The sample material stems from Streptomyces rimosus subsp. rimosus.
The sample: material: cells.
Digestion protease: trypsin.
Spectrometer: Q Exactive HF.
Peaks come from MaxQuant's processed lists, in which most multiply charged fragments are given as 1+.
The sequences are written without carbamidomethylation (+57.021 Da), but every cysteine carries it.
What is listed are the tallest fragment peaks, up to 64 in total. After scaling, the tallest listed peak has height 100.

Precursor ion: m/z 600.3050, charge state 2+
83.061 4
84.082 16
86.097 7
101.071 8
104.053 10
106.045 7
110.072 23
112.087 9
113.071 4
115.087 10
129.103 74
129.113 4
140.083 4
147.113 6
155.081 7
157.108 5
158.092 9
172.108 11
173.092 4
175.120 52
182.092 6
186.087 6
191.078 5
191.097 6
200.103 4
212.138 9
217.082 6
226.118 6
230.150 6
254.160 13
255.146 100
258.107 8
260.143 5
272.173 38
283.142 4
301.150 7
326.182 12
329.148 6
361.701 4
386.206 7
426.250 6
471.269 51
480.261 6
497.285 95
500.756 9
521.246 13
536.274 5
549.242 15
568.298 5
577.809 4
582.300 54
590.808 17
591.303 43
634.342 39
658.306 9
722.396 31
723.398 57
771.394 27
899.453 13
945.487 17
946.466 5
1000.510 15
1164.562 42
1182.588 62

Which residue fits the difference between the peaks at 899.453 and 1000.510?
A difference of 101.057 is observed; it matches threonine (T), residue mass 101.048.

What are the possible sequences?
QATGAHHPQPR (near certain, 99%)

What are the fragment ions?
y2-NH3 = 255.146; y4 = 497.285; y1 = 175.120; prec-H2O^2 = 591.303; y5 = 634.342; y2 = 272.173; y6 = 771.394; immonium H = 110.072; b6-NH3 = 549.242; y9 = 1000.510; y8 = 899.453; y2-H2O = 254.160; a2 = 172.108; immonium R-NH3 = 112.087; y1-NH3 = 158.092; y9^2 = 500.756; a1 = 101.071; b3 = 301.150; int. AT-H2O = 155.081; y6^2 = 386.206; int. PQ = 226.118; y4-NH3 = 480.261; b2-H2O = 182.092; y1-H2O = 157.108; y10^2 = 536.274; int. AT = 173.092; b3-H2O = 283.142; b2 = 200.103; immonium R = 129.113

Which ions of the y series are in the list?
y1, y2, y4, y5, y6, y8, y9 and y10.

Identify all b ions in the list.
b2 and b3.

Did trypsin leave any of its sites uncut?
No missed cleavages.